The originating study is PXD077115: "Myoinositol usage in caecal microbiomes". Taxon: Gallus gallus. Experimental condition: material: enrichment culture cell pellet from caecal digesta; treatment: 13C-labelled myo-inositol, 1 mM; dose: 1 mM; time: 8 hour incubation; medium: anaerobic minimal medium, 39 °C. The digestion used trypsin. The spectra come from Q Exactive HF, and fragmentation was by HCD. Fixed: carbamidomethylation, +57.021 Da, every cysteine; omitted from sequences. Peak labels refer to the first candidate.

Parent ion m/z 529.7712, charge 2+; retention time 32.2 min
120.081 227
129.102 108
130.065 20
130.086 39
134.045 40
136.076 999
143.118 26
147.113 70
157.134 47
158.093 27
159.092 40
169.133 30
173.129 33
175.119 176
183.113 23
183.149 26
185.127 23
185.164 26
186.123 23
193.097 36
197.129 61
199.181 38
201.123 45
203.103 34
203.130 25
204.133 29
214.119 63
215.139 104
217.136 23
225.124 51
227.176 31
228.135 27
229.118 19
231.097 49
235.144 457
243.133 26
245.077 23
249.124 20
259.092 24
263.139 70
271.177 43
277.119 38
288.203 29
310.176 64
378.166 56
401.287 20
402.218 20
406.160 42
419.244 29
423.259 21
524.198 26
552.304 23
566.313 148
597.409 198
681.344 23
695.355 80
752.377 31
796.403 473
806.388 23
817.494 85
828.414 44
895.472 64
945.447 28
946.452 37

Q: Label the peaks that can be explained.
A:
- 175.119: y(1)
- 288.203: y(2)
- 419.244: y(3)
- 566.313: y(4)
- 695.355: y(5)
- 796.403: y(6)
- 895.472: y(7)
- 263.139: b(2)
- 158.093: y(1)-NH3
- 271.177: y(2)-NH3
- 402.218: y(3)-NH3
- 235.144: a(2)
- 173.129: int VT-CO
- 183.113: int VT-H2O
- 201.123: int VT
- 203.103: int TE-CO
- 231.097: int TE
- 249.124: int EF-CO
- 277.119: int EF
- 378.166: int TEF
- 120.081: imm. F
- 136.076: imm. Y

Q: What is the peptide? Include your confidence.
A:
1. YVTEFMLR (high)

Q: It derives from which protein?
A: Bcl-2 homologous antagonist/killer (BAK1, A0A8V1A9Q3), residues 220 to 227; it is shared, with other genes numbering 1.